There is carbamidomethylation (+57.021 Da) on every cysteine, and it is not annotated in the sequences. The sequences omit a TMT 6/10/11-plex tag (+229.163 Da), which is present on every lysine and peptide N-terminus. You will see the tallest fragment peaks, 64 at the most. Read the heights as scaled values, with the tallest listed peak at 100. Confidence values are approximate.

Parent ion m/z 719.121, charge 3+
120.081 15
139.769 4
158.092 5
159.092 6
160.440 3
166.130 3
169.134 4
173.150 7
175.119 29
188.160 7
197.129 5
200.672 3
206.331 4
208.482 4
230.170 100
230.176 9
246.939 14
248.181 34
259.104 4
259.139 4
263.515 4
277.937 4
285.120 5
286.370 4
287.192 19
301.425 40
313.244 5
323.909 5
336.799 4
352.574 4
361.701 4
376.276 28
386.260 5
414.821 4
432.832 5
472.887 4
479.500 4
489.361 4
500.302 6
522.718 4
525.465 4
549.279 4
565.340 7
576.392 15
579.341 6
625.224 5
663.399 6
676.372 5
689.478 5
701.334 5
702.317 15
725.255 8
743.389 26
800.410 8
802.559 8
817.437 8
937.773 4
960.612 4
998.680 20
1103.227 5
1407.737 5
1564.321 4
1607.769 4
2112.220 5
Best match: GVNQDGKPVLLSLK (0.99)
Calculated monoisotopic mass: 2154.3345 Da; Cleavages seen: 11 of 13; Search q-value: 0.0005
Peak identities: 230.170 -> cleaved tag, 287.192 -> b1, 376.276 -> y1, 386.260 -> b2, 489.361 -> y2, 500.302 -> b3, 576.392 -> y3, 579.341 -> b7++, 689.478 -> y4, 743.389 -> b5, 800.410 -> b6, 802.559 -> y5, 998.680 -> y7

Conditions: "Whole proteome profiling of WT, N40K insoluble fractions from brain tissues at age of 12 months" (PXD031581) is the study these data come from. Sample organism: Mus musculus. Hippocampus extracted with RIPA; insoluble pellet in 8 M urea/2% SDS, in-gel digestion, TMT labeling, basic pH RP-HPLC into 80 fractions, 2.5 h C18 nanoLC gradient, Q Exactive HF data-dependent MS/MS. Conditions of this sample: run type: fraction series; material: hippocampus; time: 12 months of age; extract: RIPA-insoluble fraction (8 M urea, 2% SDS); tmt mix: wild type and N40K transgenic; fraction: 33. Protein cleavage by trypsin. MS instrument: Q Exactive HF | fragmentation: HCD.